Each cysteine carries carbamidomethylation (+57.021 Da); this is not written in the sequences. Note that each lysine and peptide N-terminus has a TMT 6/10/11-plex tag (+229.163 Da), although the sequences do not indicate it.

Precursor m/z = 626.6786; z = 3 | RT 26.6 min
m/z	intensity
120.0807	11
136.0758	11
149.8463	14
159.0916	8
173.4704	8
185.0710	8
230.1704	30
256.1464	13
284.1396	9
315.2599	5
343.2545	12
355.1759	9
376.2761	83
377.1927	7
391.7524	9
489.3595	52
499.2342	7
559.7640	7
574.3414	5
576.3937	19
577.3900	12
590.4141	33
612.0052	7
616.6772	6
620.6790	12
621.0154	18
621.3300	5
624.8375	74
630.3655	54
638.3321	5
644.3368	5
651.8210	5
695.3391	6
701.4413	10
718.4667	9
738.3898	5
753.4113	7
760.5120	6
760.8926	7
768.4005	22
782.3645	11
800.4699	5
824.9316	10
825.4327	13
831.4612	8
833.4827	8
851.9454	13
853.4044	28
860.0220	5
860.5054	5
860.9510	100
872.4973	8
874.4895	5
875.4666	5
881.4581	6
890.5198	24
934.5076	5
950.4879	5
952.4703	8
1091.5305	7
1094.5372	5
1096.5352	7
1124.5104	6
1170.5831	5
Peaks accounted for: y1 (376.2761) | y2 (489.3595) | y3 (576.3937) | y5 (760.5120) | y9(2+) (624.8375) | y12(2+) (768.4005) | b1 (343.2545) | b4 (630.3655) | a1 (315.2599) | parent-H2O(3+) (620.6790) | imm(Y) (136.0758) | cleaved tag (230.1704) | parent-H2O(3+) M+1 (621.0154)
ID: LTADYSSEALSIK, carrying a sodium ion in place of a proton (+21.982 Da) at an undetermined site
How sure: high, 90%
Close rivals: none in contention
From protein: Uncharacterized protein (CHLRE_01g013700v5, A8HPF4); Protein positions: 113-125

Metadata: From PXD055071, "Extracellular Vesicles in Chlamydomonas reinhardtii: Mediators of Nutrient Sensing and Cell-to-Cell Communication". Species sampled: Chlamydomonas reinhardtii. Cells grown in TAP or nitrogen-free TAP under continuous light at 25 °C; extracellular vesicles isolated from culture medium and proteins analysed by LC-MS/MS on an Orbitrap Fusion. Recorded for this sample: material: extracellular vesicles from culture medium. Proteins were proteolysed with trypsin. Instrument used: Orbitrap Fusion. Fragmentation used: HCD.